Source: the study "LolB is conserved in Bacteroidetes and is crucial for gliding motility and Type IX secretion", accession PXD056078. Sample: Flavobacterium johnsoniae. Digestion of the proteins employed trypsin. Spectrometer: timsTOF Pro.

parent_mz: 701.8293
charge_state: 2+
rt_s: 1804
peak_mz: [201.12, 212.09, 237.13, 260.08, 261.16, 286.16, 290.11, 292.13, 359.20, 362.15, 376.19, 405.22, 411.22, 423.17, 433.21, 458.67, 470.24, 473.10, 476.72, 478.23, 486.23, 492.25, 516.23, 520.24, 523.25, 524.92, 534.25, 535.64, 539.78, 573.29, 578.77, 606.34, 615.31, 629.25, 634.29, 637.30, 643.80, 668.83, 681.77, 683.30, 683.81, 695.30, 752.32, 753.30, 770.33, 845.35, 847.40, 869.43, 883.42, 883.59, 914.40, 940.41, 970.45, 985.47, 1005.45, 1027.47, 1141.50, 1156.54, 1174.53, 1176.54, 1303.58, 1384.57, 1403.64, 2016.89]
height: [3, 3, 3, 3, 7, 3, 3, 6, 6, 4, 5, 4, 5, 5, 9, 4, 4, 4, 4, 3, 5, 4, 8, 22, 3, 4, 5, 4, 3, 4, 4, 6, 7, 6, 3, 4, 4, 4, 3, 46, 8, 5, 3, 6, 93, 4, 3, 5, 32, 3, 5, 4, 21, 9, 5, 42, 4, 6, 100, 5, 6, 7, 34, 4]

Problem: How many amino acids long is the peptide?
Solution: The peptide has 13 residues.

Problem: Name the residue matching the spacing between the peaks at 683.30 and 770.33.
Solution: Spacing 87.03 -> serine (S), residue mass 87.03.

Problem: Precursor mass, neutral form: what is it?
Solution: Using (m/z − 1.00728) × 2, the mass is 1401.644 Da.

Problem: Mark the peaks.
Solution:
201.12  a2
261.16  y2
292.13  int. FGS
376.19  b3
433.21  b4
476.72  y9-H2O 2+
520.24  b5
578.77  y11-H2O 2+
615.31  b6-H2O
683.30  y6
752.32  y7-H2O
753.30  y7-NH3
770.33  y7
883.42  b8
970.45  b9
1027.47  b10
1156.54  y11-H2O
1174.53  y11
1303.58  y12

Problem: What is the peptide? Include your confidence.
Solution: VEFGSISYSGDNK (firm, 99%)

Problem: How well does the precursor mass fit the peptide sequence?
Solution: Computed m/z 701.8279, giving +2.0 ppm error.

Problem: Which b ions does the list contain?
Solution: b3, b4, b5, b8, b9 and b10.

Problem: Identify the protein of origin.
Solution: Multidrug transporter AcrB (BKM63_15970, A0A1J7BP82), residues 266 to 278 (shared; other genes: 1).